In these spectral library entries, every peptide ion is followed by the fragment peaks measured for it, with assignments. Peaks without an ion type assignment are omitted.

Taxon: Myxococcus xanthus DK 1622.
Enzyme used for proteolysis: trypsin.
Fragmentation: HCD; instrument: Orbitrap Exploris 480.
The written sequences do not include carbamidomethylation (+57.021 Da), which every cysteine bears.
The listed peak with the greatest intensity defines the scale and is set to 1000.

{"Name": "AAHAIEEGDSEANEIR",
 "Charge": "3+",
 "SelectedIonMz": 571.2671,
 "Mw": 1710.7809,
 "data": [[260.088,31,"internal GDS"],[262.130,30,"b3-H2O"],[270.109,17,"internal SEA-H2O"],[271.177,21,"y2-NH3"],[280.141,168,"b3"],[284.089,35,"internal EGD-H2O"],[288.119,22,"internal SEA"],[288.203,293,"y2"],[297.156,24,"b6++"],[301.666,21,"y5++"],[302.097,18,"internal EGD"],[315.131,25,"internal EAN"],[323.184,28,"a4"],[351.178,317,"b4"],[352.672,22,"b7-H2O++"],[361.678,28,"b7++"],[381.185,19,"b8-H2O++"],[399.237,27,"y3-H2O"],[400.699,37,"y7-H2O++"],[409.704,27,"y7++"],[417.245,127,"y3"],[436.269,37,"a5"],[438.699,23,"b9-H2O++"],[447.703,70,"b9++"],[451.233,31,"internal HAIE"],[464.263,275,"b5"],[482.216,65,"b10-H2O++"],[491.217,74,"b10++"],[514.268,60,"y4-NH3"],[531.289,514,"y4"],[546.733,63,"b11-H2O++"],[565.597,24,"prec-NH3+++"],[585.299,68,"y5-NH3"],[593.303,239,"b6"],[602.326,1000,"y5"],[713.357,61,"y6-H2O"],[722.347,182,"b7"],[731.369,324,"y6"],[761.360,26,"b8-H2O"],[779.369,118,"b8"],[800.394,36,"y7-H2O"],[818.401,279,"y7"],[876.382,41,"b9-H2O"],[894.395,268,"b9"],[915.419,23,"y8-H2O"],[933.428,64,"y8"],[963.417,147,"b10-H2O"],[972.438,19,"y9-H2O"],[981.427,108,"b10"],[1092.459,45,"b11-H2O"],[1110.469,44,"b11"],[1181.509,18,"b12"]]}
Assignment confidence: firm

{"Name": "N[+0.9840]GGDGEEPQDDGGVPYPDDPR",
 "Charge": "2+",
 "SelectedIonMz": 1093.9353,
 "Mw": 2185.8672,
 "data": [[272.172,1000,"y2"],[327.096,19,"b4-H2O"],[341.145,27,"internal PQD"],[345.103,60,"b4"],[387.200,36,"y3"],[456.169,52,"internal PQDD"],[513.154,76,"b6-H2O"],[531.170,49,"b6"],[570.216,24,"internal PQDDGG"],[599.278,388,"y5"],[642.195,69,"b7-H2O"],[660.209,186,"b7"],[762.340,41,"y6"],[764.339,75,"y14++"],[859.394,895,"y7"],[885.320,26,"b9"],[958.463,23,"y8"],[1000.356,27,"b10"],[1015.492,33,"y9"],[1072.508,78,"y10"],[1187.528,43,"y11"],[1302.559,58,"y12"],[1310.469,87,"b14-H2O"],[1328.487,219,"b14"],[1527.670,337,"y14"],[1588.599,58,"b16"],[1656.696,42,"y15"]]}
Assignment confidence: firm